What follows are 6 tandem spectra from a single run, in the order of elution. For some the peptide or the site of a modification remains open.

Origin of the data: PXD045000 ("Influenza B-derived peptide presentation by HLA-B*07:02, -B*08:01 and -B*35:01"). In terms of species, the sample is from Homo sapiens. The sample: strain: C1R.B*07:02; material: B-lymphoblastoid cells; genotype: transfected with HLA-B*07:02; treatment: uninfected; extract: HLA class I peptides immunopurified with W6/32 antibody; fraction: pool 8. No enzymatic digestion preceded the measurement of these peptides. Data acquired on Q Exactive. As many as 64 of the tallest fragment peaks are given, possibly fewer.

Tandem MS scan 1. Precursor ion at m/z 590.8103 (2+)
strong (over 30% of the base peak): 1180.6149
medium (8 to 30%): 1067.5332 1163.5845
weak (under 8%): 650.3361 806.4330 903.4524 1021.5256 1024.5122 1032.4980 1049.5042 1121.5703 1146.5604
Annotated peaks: -
Peptide: unknown

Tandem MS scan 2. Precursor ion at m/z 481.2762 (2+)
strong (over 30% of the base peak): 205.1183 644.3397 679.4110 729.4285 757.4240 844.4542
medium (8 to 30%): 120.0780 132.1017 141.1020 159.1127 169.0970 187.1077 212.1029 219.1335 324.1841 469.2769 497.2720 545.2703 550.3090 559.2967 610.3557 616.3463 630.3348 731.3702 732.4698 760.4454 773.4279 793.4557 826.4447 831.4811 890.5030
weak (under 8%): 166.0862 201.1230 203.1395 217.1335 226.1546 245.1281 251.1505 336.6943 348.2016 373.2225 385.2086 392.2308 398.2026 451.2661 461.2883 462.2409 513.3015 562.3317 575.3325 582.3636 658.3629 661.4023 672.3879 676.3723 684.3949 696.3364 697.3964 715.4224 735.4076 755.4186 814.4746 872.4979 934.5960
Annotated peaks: y(6)+ = 679.4110 | y(8)+ = 890.5030 | y(7)+ = 793.4557 | b(6)+ = 630.3348 | a(2)+ = 141.1020 | y(4)+ = 469.2769 | y(2)+ = 219.1335 | internal PNPIH = 559.2967 | b(2)+ = 169.0970 | internal PIH = 348.2016 | internal PIHL = 461.2883 | y(6)-H2O+ = 661.4023 | internal PIHLT = 562.3317 | y(8)-H2O+ = 872.4979 | y(2)-H2O+ = 201.1230 | y(5)+ = 582.3636 | y(4)-H2O+ = 451.2661
Peptide: APNPIHLTV 0.99
Modified residues: none; Chemical formula: C44H72N12O12; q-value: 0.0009; Protein's organism: Homo sapiens

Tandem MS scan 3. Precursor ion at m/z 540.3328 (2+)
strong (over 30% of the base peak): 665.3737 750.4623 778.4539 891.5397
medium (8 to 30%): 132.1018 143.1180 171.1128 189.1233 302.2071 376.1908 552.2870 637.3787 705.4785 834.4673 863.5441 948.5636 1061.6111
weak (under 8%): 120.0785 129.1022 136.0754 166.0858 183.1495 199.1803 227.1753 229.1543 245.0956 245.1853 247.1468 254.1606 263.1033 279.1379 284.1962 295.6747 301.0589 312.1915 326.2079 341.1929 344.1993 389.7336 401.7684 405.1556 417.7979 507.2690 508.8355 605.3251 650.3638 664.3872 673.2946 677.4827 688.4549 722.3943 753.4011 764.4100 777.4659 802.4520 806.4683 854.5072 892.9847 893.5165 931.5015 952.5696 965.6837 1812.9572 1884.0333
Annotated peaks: b(7)+ = 778.4539 | b(6)+ = 665.3737 | b(8)+ = 891.5397 | a(7)+ = 750.4623 | b(9)+ = 948.5636 | y(2)+ = 189.1233 | a(6)+ = 637.3787 | a(8)+ = 863.5441 | y(1)+ = 132.1018 | b(5)+ = 552.2870 | y(3)+ = 302.2071 | y(2)-H2O+ = 171.1128 | b(7)++ = 389.7336 | internal II = 227.1753 | internal II-CO = 199.1803 | b(3)+ = 341.1929 | internal PR = 254.1606 | y(3)-H2O+ = 284.1962
Peptide: SPRPNIILGL 0.99
Modified residues: none; Chemical formula: C49H86N14O13; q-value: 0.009; Protein's organism: Homo sapiens

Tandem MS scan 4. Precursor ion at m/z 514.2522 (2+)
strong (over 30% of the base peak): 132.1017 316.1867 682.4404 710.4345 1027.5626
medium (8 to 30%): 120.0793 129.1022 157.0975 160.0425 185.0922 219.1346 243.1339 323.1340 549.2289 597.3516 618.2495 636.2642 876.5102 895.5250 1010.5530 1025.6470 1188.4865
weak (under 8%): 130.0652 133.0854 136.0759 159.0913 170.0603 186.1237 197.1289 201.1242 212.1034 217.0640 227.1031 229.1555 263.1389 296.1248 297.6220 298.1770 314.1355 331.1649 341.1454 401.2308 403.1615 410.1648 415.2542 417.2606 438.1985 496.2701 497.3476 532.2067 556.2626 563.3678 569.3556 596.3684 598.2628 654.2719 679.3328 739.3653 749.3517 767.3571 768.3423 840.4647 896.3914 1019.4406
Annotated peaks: y(1)+ = 132.1017 | y(2)-H2O+ = 243.1339 | b(6)-H2O+ = 636.2642 | b(3)-H2O+ = 323.1340 | b(5)-H2O+ = 549.2289 | b(7)+ = 767.3571 | internal PESLE = 556.2626 | b(6)+ = 654.2719 | b(2)+ = 227.1031 | b(8)+ = 896.3914 | internal PES = 314.1355 | b(3)+ = 341.1454 | b(7)-H2O+ = 749.3517 | b(4)+ = 438.1985 | a(7)+ = 739.3653 | internal PES-H2O = 296.1248
Peptide: EPNPESLEL 0.99
Modified residues: none; Chemical formula: C44H70N10O18; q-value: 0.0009; Protein's organism: Homo sapiens
Probably co-isolated: FPRPVLPSL, 2+, precursor 513.31. Ions: y(2)+ = 219.1346 | y(3)+ = 316.1867 | b(3)+ = 401.2308 | b(5)+ = 597.3516 | b(6)+ = 710.4345

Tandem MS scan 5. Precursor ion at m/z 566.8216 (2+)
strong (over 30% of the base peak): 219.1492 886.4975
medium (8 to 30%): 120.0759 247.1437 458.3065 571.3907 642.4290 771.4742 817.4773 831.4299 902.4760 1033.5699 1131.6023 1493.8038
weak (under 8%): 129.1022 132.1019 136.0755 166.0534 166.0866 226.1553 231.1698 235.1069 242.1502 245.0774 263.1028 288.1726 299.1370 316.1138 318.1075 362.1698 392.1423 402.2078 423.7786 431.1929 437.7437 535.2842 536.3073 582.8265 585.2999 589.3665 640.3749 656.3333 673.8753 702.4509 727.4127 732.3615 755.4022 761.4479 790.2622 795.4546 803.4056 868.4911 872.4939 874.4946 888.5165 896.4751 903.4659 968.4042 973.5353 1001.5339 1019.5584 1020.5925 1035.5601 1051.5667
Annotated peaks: y(8)+ = 886.4975 | a(2)+ = 219.1492 | y(9)+ = 1033.5699 | y(7)+ = 771.4742 | y(6)+ = 642.4290 | y(5)+ = 571.3907 | b(8)+ = 902.4760 | b(2)+ = 247.1437 | b(7)+ = 831.4299 | y(4)+ = 458.3065 | y(1)+ = 132.1019 | b(9)+ = 1001.5339 | b(3)+ = 362.1698 | internal FD = 263.1028 | y(8)-H2O+ = 868.4911 | internal DEA = 316.1138 | internal DE = 245.0774 | y(2)+ = 231.1698 | internal FDE = 392.1423 | internal FD-CO = 235.1069
Peptide: VFDEAIRAVL 0.99
Modified residues: none; Chemical formula: C52H85N13O15; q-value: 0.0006

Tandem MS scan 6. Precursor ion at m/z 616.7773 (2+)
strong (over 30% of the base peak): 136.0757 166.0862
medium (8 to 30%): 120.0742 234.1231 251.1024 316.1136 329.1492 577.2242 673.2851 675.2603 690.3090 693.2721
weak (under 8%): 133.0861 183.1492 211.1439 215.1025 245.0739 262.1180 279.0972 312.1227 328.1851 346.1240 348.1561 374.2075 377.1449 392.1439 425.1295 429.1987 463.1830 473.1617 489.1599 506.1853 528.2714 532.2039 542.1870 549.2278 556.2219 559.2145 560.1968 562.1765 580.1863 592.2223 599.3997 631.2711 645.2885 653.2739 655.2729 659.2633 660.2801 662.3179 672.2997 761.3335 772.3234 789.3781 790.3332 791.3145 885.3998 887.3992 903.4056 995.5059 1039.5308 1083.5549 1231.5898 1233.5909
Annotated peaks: immonium Y = 136.0757 | y(1)+ = 166.0862 | y(2)+ = 329.1492 | internal DY-CO = 251.1024 | b(5)+ = 577.2242 | b(6)+ = 690.3090 | internal DEA = 316.1136 | a(2)+ = 234.1231 | b(6)-NH3+ = 673.2851 | internal DY = 279.0972 | b(2)+ = 262.1180 | b(4)+ = 506.1853 | b(5)-NH3+ = 560.1968 | internal DEAL = 429.1987 | internal FDEA = 463.1830 | b(3)+ = 377.1449 | b(7)+ = 789.3781 | internal VD = 215.1025 | a(6)+ = 662.3179 | internal LVD = 328.1851 | internal FDE = 392.1439 | b(4)-NH3+ = 489.1599 | b(6)-H2O+ = 672.2997 | b(5)-H2O+ = 559.2145 | a(5)+ = 549.2278
Peptide: NFDEALVDYF 0.99
Modified residues: none; Chemical formula: C58H77N11O19; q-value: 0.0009; Protein's organism: Homo sapiens